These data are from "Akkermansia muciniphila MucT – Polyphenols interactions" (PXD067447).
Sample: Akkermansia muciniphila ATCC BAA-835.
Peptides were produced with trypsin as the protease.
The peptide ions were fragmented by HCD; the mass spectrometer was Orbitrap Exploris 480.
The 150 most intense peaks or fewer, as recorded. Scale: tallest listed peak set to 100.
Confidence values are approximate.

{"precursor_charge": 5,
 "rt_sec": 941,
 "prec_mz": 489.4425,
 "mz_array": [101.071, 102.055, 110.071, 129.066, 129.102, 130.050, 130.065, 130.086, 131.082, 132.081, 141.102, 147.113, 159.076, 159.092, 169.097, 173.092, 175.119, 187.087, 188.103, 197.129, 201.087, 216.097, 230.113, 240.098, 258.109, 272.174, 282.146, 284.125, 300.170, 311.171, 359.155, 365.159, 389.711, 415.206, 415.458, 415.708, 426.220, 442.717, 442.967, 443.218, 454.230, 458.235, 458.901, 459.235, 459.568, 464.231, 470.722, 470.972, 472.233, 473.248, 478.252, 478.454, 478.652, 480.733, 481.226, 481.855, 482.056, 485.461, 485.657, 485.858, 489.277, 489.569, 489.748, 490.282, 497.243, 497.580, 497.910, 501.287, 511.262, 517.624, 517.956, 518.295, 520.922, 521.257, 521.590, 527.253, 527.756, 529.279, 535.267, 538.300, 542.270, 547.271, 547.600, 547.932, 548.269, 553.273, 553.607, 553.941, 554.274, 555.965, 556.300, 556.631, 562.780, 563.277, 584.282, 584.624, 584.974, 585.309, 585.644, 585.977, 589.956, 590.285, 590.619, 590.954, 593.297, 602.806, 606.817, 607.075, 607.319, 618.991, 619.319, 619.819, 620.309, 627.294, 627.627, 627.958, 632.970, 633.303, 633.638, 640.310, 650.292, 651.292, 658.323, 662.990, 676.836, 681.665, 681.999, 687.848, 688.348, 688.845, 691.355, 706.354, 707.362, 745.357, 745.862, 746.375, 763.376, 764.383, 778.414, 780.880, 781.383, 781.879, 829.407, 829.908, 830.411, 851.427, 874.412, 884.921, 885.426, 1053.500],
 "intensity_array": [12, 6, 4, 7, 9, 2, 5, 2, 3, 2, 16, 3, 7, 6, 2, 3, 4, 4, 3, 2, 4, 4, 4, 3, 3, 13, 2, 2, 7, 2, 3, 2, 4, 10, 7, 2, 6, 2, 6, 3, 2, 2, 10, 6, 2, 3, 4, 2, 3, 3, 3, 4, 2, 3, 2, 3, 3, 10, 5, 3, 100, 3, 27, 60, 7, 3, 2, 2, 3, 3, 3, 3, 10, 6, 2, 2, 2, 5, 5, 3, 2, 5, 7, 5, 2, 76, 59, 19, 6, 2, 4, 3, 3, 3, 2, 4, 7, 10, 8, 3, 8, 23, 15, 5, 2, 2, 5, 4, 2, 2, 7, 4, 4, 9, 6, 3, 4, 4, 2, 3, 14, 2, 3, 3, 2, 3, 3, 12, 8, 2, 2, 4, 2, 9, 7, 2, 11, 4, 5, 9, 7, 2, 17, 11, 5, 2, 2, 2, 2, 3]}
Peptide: LWTGAEQPADHLRYGQGHGHGR
Assignment confidence: 99%
Theoretical neutral mass: 2442.1690 Da | Error: +2.9 ppm | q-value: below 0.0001 | From protein: Pre-heme d1 synthase (Amuc_0791, B2UQ90) | Protein positions: 7-28 | Residues whose order the peaks leave open: L1-W2, R13-G17, G19-G21
Fragment matches:
imm. Q: 101.071
imm. E: 102.055
imm. H: 110.071
imm. W: 159.092
y(1): 175.119
internal-TGA: 230.113
internal-GAE-H2O: 240.098
internal-GAE: 258.109
a(2): 272.174
y(5)++: 282.146
internal-PAD: 284.125
b(2): 300.170
internal-TGAE: 359.155
y(4): 426.220
b(4): 458.235
y(12)+++: 458.901
y(12)+++ iso1: 459.235
y(12)+++ iso2: 459.568
y(13)+++: 497.243
y(13)+++ iso1: 497.580
y(13)+++ iso2: 497.910
b(5)-H2O: 511.262
y(14)+++: 520.922
y(14)+++ iso1: 521.257
y(14)+++ iso2: 521.590
b(5): 529.279
y(15)+++: 553.273
y(15)+++ iso1: 553.607
y(15)+++ iso2: 553.941
y(15)+++ iso3: 554.274
y(10)++: 562.780
y(5): 563.277
y(11)++: 619.319
y(11)++ iso1: 619.819
b(6)-H2O: 640.310
b(6): 658.323
y(19)+++: 681.665
y(19)+++ iso1: 681.999
y(12)++: 687.848
y(12)++ iso1: 688.348
y(12)++ iso2: 688.845
y(13)++: 745.357
y(13)++ iso1: 745.862
y(14)++: 780.880
y(14)++ iso1: 781.383
y(14)++ iso2: 781.879
y(15)++: 829.407
y(15)++ iso1: 829.908
y(15)++ iso2: 830.411
y(16)-NH3++: 884.921
y(16)-NH3++ iso1: 885.426